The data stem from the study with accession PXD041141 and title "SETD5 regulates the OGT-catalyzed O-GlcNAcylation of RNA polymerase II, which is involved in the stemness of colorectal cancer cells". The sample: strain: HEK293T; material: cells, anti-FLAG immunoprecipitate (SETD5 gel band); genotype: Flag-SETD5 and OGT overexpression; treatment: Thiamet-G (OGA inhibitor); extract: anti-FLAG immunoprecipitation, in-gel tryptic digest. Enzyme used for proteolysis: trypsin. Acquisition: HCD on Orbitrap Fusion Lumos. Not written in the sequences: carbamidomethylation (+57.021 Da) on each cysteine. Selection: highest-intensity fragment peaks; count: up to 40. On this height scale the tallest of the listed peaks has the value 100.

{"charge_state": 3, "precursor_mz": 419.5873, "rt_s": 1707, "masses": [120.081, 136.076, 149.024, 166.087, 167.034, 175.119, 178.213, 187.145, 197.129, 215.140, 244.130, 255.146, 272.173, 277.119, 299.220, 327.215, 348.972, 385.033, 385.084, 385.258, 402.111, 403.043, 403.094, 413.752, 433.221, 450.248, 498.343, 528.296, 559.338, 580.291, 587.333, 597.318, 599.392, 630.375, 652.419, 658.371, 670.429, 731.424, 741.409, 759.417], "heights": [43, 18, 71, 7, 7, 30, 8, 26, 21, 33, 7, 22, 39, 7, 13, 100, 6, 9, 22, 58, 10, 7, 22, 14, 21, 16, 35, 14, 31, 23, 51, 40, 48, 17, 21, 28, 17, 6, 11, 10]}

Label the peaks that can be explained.
175.119 is y_1 +R | 272.173 is y_2 +P | 385.258 is y_3 +I | 498.343 is y_4 +I | 599.392 is y_5 +T | 670.429 is y_6 +A | 327.215 is b_3 +RGL | 587.333 is b_5 +PY | 658.371 is b_6 +A | 759.417 is b_7 +T | 255.146 is y_2-NH3 | 652.419 is y_6-H2O | 741.409 is b_7-H2O | 299.220 is a_3 | 559.338 is a_5 | 630.375 is a_6 | 731.424 is a_7 | 187.145 is internal-TI-CO | 197.129 is internal-TI-H2O | 215.140 is internal-TI | 136.076 is immonium Y

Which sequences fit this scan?
RGLPYATIIPR 0.99

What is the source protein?
Histone-lysine N-methyltransferase SETD5 (SETD5, Q9C0A6), residues 54 to 64.

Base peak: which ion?
The peak at m/z 327.215 is b_3: the first 3 residues (RGL), charge 1+.

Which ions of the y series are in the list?
y1, y2, y3, y4, y5 and y6.

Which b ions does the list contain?
b3, b5, b6 and b7.